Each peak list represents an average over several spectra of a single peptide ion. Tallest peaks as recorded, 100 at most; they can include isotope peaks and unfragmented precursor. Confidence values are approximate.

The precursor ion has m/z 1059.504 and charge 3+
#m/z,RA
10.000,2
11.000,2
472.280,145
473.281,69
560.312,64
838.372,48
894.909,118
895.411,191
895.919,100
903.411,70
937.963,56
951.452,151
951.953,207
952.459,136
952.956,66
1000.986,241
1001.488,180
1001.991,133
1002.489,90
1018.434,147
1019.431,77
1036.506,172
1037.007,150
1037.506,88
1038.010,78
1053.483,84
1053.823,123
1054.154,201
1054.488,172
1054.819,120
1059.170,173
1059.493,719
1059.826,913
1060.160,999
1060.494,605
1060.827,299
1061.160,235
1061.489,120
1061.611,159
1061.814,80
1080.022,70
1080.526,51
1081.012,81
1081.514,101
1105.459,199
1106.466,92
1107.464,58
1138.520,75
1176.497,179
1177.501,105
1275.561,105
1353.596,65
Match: KC(cam)SVLQWNPDMSTQLIVASDDDNSPSLR 0.90
Modifications: carbamidomethylation on C2
Molecular formula: C133H214N38O48S2
Calculated monoisotopic mass: 3175.4914 Da
Bonds covered: 8 of 27
Ions assigned:
| m/z | ion |
|---|---|
| 472.280 | y4 |
| 473.281 | y4 13C |
| 838.372 | b14^2+ |
| 894.909 | b15^2+ |
| 895.411 | b15^2+ 13C |
| 895.919 | b15^2+ 13C2 |
| 903.411 | y8 |
| 951.452 | b16^2+ |
| 951.953 | b16^2+ 13C |
| 952.459 | b16^2+ 13C2 |
| 952.956 | b16^2+ 13C3 |
| 1000.986 | b17^2+ |
| 1001.488 | b17^2+ 13C |
| 1001.991 | b17^2+ 13C2 |
| 1002.489 | b17^2+ 13C3 |
| 1018.434 | y9 |
| 1019.431 | y9 13C |
| 1036.506 | b18^2+ |
| 1037.007 | b18^2+ 13C |
| 1037.506 | b18^2+ 13C2 |
| 1038.010 | b18^2+ 13C3 |
| 1053.483 | parent-H2O^3+ |
| 1053.823 | parent-H2O^3+ 13C |
| 1054.154 | parent-H2O^3+ 13C2 |
| 1054.488 | parent-H2O^3+ 13C3 |
| 1059.493 | parent^3+ |
| 1059.826 | parent^3+ 13C |
| 1060.160 | parent^3+ 13C2 |
| 1060.494 | parent^3+ 13C3 |
| 1080.022 | b19^2+ |
| 1080.526 | b19^2+ 13C |
| 1081.012 | b19^2+ 13C2 |
| 1081.514 | b19^2+ 13C3 |
| 1105.459 | y10 |
| 1106.466 | y10 13C |
| 1107.464 | y10 13C2 |
| 1176.497 | y11 |
| 1177.501 | y11 13C |
| 1275.561 | y12 |

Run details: This sample is of Zea mays origin. For these spectra the fragmentation method was CID.